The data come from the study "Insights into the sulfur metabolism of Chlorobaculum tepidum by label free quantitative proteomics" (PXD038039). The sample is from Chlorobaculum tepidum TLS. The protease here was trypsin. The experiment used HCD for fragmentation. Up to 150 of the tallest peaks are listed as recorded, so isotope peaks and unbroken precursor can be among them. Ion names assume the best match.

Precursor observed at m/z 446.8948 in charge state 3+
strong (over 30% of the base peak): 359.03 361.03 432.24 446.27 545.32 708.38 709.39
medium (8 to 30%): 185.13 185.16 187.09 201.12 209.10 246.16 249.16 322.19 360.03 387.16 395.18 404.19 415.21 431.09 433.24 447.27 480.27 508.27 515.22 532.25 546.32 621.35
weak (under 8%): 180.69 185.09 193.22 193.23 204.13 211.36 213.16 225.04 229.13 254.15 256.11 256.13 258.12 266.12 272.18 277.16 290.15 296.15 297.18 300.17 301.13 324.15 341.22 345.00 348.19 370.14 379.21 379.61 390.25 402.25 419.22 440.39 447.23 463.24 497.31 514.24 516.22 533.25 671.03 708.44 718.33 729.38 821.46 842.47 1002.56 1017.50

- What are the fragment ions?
  185.13 b2; 290.15 y2; 322.19 b3; 387.16 y3-NH3; 395.18 internal AHW; 404.19 y3; 480.27 a4; 508.27 b4; 514.24 y4-H2O; 515.22 y4-NH3; 516.22 y4-NH3 13C; 532.25 y4; 533.25 y4 13C; 621.35 b5; 718.33 y5; 1017.50 y7

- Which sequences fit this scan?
  1. LAHWLWQNDR: firm, 99%
Apparently also in the isolation window: ALYLWAR (2+), giving 246.16 y2; 348.19 b3; 432.24 y3; 545.32 y4; 708.38 y5; 821.46 y6